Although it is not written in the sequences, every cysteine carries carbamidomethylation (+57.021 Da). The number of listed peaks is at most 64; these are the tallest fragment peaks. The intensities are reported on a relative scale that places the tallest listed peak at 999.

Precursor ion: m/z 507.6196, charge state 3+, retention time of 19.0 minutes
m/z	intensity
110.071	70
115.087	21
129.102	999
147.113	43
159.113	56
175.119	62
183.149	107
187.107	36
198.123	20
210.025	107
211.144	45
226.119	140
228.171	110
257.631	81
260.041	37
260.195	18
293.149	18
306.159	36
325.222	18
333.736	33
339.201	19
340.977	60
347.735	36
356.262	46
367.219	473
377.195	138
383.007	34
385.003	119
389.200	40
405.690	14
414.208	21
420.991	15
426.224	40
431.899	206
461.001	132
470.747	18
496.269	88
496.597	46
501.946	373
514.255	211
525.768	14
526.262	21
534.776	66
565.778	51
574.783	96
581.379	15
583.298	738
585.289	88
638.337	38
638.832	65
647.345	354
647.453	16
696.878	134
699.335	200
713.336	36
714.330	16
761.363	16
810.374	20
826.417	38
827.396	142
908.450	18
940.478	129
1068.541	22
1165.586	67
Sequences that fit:
  KVKPQLQNAHAMR, very strong, 99%
Mods: none
Precursor error: -2.4 ppm
Explained intensity: 59%
Bonds covered: 12 of 12
Protein match: Pogo transposable element with KRAB domain (POGK, Q9P215)
Residues: 236-248
Protein's organism: Homo sapiens
Precursor neutral mass: 1519.837 Da
Assigned peaks:
110.071	70	imm(H)
115.087	21	unassigned
129.102	999	unassigned
147.113	43	unassigned
159.113	56	unassigned
175.119	62	y1
183.149	107	unassigned
187.107	36	unassigned
198.123	20	internal PQ-CO
210.025	107	unassigned
211.144	45	b2-NH3
226.119	140	internal PQ
228.171	110	b2
257.631	81	y4^2+
260.041	37	unassigned
260.195	18	unassigned
293.149	18	y5^2+
306.159	36	y2
325.222	18	internal VKP
333.736	33	unassigned
339.201	19	internal PQL
340.977	60	unassigned
347.735	36	b6^2+
356.262	46	b3
367.219	473	unassigned
377.195	138	y3
383.007	34	unassigned
385.003	119	unassigned
389.200	40	y10^3+
405.690	14	y7-NH3^2+
414.208	21	y7^2+
420.991	15	unassigned
426.224	40	unassigned
431.899	206	y11^3+
461.001	132	unassigned
470.747	18	y8^2+
496.269	88	unassigned
496.597	46	unassigned
501.946	373	p-NH3^3+
514.255	211	y4
525.768	14	unassigned
526.262	21	y9-NH3^2+
534.776	66	y9^2+
565.778	51	unassigned
574.783	96	y10-NH3^2+
581.379	15	b5
583.298	738	y10^2+
585.289	88	y5
638.337	38	unassigned
638.832	65	y11-NH3^2+
647.345	354	y11^2+
647.453	16	unassigned
696.878	134	y12^2+
699.335	200	y6
713.336	36	unassigned
714.330	16	unassigned
761.363	16	unassigned
810.374	20	y7-NH3
826.417	38	unassigned
827.396	142	y7
908.450	18	unassigned
940.478	129	y8
1068.541	22	y9
1165.586	67	y10

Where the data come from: The analysed material came from Homo sapiens. Experimental condition: strain: HEK293T; material: cells; genotype: FLAG-KAP1 overexpression. The protein sample was treated with trypsin for digestion. Fragmentation: HCD; instrument: Q Exactive.